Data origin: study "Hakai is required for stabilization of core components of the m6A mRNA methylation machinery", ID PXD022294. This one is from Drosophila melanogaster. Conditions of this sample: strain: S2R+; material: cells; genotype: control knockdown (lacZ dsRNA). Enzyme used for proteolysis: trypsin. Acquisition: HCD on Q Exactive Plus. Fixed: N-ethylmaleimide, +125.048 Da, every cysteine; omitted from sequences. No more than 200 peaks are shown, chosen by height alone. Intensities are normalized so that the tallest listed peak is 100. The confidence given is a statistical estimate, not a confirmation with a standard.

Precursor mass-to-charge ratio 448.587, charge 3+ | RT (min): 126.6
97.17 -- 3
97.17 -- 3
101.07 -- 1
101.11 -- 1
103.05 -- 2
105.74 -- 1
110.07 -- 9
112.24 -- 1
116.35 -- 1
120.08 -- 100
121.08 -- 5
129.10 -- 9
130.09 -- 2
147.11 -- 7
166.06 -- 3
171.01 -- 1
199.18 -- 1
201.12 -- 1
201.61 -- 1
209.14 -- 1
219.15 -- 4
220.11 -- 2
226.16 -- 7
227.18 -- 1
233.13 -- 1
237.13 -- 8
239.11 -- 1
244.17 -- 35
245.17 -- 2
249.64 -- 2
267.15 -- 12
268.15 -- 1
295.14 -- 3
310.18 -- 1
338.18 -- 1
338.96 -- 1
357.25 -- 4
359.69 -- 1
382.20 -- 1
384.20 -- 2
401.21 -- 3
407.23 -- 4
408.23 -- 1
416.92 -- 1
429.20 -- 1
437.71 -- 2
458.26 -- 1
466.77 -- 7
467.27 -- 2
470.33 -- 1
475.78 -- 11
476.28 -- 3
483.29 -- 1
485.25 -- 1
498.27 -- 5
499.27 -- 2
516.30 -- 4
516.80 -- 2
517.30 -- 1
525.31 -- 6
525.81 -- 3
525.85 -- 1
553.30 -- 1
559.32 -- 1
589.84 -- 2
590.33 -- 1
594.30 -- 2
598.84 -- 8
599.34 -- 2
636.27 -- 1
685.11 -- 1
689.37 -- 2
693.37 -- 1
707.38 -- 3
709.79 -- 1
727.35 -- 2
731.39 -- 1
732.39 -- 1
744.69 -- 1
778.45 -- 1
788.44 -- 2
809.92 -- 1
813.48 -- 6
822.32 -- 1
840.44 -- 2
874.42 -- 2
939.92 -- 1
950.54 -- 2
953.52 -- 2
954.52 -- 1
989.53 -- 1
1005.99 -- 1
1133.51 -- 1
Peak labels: 147.11 is y1 +K; 244.17 is y2 +P; 357.25 is y3 +L; 470.33 is y4 +L; 813.48 is y7 +TNQ; 950.54 is y8 +H; 475.78 is y8^2; 525.31 is y9^2 +V; 598.84 is y10^2 +F; 295.14 is b2 +FF; 874.42 is b7; 437.71 is b7^2; 129.10 is y1-18; 130.09 is y1-17; 226.16 is y2-18; 466.77 is y8-18^2; 516.30 is y9-18^2; 589.84 is y10-18^2; 429.20 is b7-17^2; 485.25 is b8-18^2; 267.15 is a2; 199.18 is LL-28 internal; 209.14 is VH-28 internal; 227.18 is LL internal; 237.13 is VH internal; 239.11 is HT internal; 338.18 is VHT internal; 384.20 is FVH internal; 101.07 is imm. Q; 101.11 is imm. K; 110.07 is imm. H; 120.08 is imm. F; 121.08 is imm. F iso1; 245.17 is y2 iso1; 268.15 is a2 iso1; 467.27 is y8-18^2 iso1; 476.28 is y8^2 iso1; 516.80 is y9-18^2 iso1; 517.30 is y9-18^2 iso2; 525.81 is y9^2 iso1; 599.34 is y10^2 iso1
Top hit: FFVHTNQLLPK - 0.99
Modified residues: none | Molecular formula: C65H98N16O15 | Monoisotopic mass: 1342.7398 Da | Explained intensity: 77% | Bonds covered: 8 of 10 | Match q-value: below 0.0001 | From protein: Tripeptidyl-peptidase 2 (TppII, Q9V6K1) | Species: Drosophila melanogaster | Measured neutral mass: 1342.739 Da | Order taken from the database: T5-Q7